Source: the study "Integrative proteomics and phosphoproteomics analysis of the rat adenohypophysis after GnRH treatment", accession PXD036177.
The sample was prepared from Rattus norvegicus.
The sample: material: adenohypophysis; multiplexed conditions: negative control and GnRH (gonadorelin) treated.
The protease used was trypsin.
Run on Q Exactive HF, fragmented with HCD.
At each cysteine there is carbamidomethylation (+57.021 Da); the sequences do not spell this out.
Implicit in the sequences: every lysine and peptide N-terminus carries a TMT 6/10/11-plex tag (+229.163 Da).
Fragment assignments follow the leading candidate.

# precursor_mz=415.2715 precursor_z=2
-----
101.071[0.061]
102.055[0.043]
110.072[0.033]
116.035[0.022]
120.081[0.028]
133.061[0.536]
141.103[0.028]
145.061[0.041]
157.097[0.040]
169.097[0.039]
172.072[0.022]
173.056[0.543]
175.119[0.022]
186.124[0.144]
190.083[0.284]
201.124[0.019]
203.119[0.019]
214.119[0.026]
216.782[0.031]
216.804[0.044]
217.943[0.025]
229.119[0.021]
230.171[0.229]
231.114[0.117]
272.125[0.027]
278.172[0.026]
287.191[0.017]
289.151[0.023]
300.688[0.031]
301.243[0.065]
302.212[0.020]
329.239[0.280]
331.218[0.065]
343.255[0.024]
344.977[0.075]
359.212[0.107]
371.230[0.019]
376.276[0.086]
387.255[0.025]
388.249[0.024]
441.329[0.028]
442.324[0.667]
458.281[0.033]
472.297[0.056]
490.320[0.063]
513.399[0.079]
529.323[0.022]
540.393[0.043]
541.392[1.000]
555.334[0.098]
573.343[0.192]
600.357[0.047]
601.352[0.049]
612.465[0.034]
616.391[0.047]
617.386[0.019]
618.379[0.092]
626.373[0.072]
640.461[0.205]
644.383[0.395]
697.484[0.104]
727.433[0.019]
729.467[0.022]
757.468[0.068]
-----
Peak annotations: 133.061 -> y2, 190.083 -> y3, 289.151 -> y4, 343.255 -> b1, 442.324 -> b2, 541.392 -> b3, 640.461 -> b4, 697.484 -> b5, 172.072 -> y3-H2O, 513.399 -> a3, 612.465 -> a4, 157.097 -> int(VG), 214.119 -> int(VGG), 230.171 -> whole tag
Best hit: LVVVGGG
Assignment confidence: possible
Runners-up: IVVVGGG (possible)
I/L variants: identical fragment masses.